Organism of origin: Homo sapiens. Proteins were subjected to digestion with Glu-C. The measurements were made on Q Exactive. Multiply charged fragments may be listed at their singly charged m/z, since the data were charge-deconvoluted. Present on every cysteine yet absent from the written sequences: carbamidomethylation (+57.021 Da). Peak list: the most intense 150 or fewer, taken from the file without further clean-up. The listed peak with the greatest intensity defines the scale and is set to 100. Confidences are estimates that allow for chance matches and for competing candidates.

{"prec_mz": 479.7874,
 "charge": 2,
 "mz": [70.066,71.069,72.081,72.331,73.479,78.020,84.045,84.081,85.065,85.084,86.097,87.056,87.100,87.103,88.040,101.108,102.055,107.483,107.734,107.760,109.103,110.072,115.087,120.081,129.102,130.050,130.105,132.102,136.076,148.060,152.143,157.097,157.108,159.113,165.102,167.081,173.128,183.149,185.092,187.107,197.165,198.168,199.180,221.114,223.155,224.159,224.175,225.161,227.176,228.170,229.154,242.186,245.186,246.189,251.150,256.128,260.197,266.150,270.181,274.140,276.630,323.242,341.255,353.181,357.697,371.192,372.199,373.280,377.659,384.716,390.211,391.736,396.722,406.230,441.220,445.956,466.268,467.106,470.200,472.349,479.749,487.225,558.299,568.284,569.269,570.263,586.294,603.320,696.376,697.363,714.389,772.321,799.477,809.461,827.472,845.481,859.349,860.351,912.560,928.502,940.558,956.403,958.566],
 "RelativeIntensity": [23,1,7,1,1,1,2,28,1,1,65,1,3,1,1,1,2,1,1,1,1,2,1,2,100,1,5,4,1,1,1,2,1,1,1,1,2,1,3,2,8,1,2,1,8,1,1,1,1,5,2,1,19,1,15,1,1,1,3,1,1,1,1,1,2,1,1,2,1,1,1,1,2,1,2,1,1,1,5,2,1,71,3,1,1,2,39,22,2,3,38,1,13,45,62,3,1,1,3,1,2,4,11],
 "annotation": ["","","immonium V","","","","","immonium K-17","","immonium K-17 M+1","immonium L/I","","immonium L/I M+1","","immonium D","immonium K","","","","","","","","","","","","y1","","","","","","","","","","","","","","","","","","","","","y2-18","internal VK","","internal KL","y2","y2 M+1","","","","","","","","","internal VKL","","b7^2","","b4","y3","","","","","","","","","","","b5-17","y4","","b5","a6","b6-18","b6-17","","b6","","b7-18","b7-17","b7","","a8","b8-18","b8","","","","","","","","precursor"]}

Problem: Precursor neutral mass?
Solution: With 1.00728 as the proton mass, (m/z − 1.00728) × 2 = 957.560 Da.

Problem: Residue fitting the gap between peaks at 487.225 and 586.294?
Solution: Spacing 99.069 -> valine (V), residue mass 99.068.

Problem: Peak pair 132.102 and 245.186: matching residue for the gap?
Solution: The gap comes to 113.084. The residue that fits is leucine or isoleucine (L/I), residue mass 113.084.

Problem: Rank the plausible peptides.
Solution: RGTGDVKLL (99%)

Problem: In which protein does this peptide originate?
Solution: Ran-specific GTPase-activating protein (RANBP1, P43487), residues 70 to 78.

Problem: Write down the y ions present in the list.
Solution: y1, y2, y3 and y4.

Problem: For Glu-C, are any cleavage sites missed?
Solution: Missed sites: 0.

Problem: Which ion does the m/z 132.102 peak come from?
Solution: m/z 132.102, ion y1, the last residue (L), charge 1+.